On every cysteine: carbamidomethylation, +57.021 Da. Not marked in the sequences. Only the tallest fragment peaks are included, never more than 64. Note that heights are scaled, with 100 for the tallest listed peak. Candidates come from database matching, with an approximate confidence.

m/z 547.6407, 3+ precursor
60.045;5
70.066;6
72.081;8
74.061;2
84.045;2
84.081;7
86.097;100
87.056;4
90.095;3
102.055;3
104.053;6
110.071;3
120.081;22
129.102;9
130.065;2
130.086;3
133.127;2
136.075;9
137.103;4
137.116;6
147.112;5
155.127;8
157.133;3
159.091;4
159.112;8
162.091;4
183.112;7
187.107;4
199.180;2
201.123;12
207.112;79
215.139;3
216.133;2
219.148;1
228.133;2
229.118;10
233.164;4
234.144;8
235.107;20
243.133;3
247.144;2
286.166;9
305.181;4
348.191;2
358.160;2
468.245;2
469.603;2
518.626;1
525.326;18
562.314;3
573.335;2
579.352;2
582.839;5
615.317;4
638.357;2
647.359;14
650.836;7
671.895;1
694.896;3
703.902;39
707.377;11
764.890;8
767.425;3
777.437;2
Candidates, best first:
  SFLEDIRKALYASK	99%
Mods: none
Molecular formula: C75H121N19O22
Theoretical neutral mass: 1639.8934 Da
Precursor error: +4.2 ppm
Backbone bonds with an ion: 9 of 13
Protein: 6-phosphogluconate dehydrogenase, decarboxylating (PGD, P52209)
Residues: 318-331
Protein's organism: Homo sapiens
Fragment matches:
immonium L/I: 86.097
a2: 207.112
y12²⁺: 703.902
immonium F: 120.081
b2: 235.107
y9²⁺: 525.326
y11²⁺: 647.359
int(DI-CO): 201.123
int(DI): 229.118
y1-H2O: 129.102
immonium Y: 136.075
y2: 234.144
immonium K-NH3: 84.081
y1: 147.112
y10²⁺: 582.839
a1: 60.045
y3: 305.181
y12-H2O²⁺: 694.896
immonium E: 102.055
y1-NH3: 130.086
int(LE): 243.133
int(LE-CO): 215.139
y4: 468.245
y11-H2O²⁺: 638.357
y13²⁺: 777.437
y2-H2O: 216.133
y12³⁺: 469.603
int(LED): 358.160
immonium E-H2O: 84.045
b3: 348.191
y1²⁺: 74.061
y13³⁺: 518.626

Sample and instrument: The sample material stems from Homo sapiens. Sample details: strain: U2OS; material: cells; method: SILAC labelling, Q Exactive. Peptides were produced with trypsin as the protease. Fragment ions were generated by HCD.